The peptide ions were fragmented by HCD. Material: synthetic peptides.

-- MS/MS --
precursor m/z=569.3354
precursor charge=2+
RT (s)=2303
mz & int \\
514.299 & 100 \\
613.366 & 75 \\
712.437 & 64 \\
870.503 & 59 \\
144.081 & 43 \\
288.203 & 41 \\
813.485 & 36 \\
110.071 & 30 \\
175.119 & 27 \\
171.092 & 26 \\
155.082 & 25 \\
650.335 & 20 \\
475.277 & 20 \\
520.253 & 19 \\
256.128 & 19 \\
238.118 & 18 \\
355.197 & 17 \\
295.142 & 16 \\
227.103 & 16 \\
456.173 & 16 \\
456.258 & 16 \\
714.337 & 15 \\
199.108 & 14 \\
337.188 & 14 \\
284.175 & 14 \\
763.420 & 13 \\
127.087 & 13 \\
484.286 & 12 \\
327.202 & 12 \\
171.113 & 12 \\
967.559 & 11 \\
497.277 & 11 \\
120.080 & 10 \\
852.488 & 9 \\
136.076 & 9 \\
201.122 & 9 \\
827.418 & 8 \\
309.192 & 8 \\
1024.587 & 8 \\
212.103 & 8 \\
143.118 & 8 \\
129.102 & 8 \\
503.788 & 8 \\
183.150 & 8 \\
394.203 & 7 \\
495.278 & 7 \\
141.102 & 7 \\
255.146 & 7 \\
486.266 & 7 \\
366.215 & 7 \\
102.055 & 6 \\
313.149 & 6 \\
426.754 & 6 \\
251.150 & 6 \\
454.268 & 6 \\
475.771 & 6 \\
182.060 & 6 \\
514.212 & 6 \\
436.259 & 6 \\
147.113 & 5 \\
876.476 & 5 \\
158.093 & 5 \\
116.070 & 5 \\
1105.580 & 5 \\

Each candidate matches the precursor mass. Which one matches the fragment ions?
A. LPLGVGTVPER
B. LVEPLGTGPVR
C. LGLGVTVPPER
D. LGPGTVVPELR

LGPGTVVPELR, candidate D.

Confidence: secure, 99%
Ions assigned: [(102.06, "immonium E"), (127.09, "int. GP-CO"), (143.12, "a2"), (155.08, "int. GP"), (158.09, "y1-NH3"), (171.11, "b2"), (175.12, "y1"), (199.11, "int. PE-CO"), (201.12, "int. TV"), (212.10, "int. GPG"), (227.10, "int. PE"), (238.12, "int. PGT-H2O"), (256.13, "int. PGT"), (288.20, "y2"), (313.15, "int. GPGT"), (355.20, "int. PGTV"), (426.75, "y8-H2O²⁺"), (454.27, "int. PGTVV"), (475.28, "y9-H2O²⁺"), (475.77, "y9-NH3²⁺"), (484.29, "y9²⁺"), (497.28, "y4-NH3"), (503.79, "y10-H2O²⁺"), (514.30, "y4"), (613.37, "y5"), (712.44, "y6"), (813.49, "y7"), (852.49, "y8-H2O"), (870.50, "y8"), (967.56, "y9"), (1024.59, "y10")]